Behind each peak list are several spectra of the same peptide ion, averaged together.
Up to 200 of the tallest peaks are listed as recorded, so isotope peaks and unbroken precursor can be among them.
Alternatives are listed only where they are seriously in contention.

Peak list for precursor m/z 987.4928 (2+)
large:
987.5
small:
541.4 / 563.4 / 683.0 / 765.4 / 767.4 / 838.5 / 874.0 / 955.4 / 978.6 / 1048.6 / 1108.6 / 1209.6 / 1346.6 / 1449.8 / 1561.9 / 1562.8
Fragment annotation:
b7 765.4
y14^2 838.5
y15^2 874.0
precursor-H2O^2 978.6
y9 1108.6
y10 1209.6
y11 1346.6
y13 1562.8
Possible identities:
#1 INALTDHTDLMTTLMQR	0.90
Formula: C82H140N24O28S2 | Calculated monoisotopic mass: 1972.9710 Da | Explained intensity: 32% | Cleavages seen: 6 of 16 | From protein: Inner membrane protein YejM (yejM, P0AD27) | Position in protein: 485-501 | Order taken from the database: I1-N2, T5-D6, D9-R17

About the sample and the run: Sample organism: Escherichia coli. Fragmented by HCD. Expect fragment mass errors of up to 0.5 m/z.